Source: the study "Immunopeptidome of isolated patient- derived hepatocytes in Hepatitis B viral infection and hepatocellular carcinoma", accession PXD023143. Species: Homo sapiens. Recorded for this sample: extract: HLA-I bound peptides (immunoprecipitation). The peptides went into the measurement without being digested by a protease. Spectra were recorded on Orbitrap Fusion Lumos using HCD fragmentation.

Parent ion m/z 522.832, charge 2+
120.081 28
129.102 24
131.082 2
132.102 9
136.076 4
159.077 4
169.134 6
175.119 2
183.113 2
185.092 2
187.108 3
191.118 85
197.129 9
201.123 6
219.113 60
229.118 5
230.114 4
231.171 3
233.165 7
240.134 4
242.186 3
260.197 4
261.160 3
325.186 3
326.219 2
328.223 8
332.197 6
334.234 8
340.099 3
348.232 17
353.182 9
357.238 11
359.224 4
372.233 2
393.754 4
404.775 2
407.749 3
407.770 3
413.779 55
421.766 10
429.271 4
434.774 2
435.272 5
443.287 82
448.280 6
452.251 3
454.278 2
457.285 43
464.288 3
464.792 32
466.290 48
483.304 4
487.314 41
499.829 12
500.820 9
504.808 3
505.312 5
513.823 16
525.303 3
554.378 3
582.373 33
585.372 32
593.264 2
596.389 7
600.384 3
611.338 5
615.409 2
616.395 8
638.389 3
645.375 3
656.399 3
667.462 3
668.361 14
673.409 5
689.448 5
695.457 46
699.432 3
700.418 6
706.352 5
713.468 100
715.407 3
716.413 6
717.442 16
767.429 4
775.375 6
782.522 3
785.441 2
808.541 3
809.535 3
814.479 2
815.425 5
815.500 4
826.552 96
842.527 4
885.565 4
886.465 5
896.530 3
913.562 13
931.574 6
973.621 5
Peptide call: AFIKRTPVI
Estimated confidence: 0.99
Molecular formula: C50H85N13O11
Matched intensity: 63%
Bonds covered: 8 of 8
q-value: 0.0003
Protein: Cytoplasmic dynein 1 heavy chain 1 (DYNC1H1, Q14204)
Order not shown by the fragments: none
Assignments:
- y(1) +I, 132.10
- y(2) +V, 231.17
- y(3) +P, 328.22
- y(4) +T, 429.27
- y(5) +R, 585.37
- y(6) +K, 713.47
- y(6) 2+, 357.24
- y(7) +I, 826.55
- y(7) 2+, 413.78
- y(8) +F, 973.62
- y(8) 2+, 487.31
- b(2) +AF, 219.11
- b(3) +I, 332.20
- b(5) +KR, 616.40
- b(6) +T, 717.44
- b(6) 2+, 359.22
- b(7) 2+ +P, 407.75
- b(8) +V, 913.56
- b(8) 2+, 457.29
- y(6)-H2O, 695.46
- y(6)-H2O 2+, 348.23
- y(7)-H2O, 808.54
- y(7)-H2O 2+, 404.78
- b(6)-H2O, 699.43
- b(6)-NH3, 700.42
- b(8)-NH3, 896.53
- b(8)-H2O 2+, 448.28
- a(2), 191.12
- a(6), 689.45
- a(8), 885.57
- parent-H2O 2+, 513.82
- PV-CO internal, 169.13
- PV internal, 197.13
- FI-CO internal, 233.17
- IK internal, 242.19
- FI internal, 261.16
- RTPV internal, 454.28
- KRTP internal, 483.30
- Imm-F, 120.08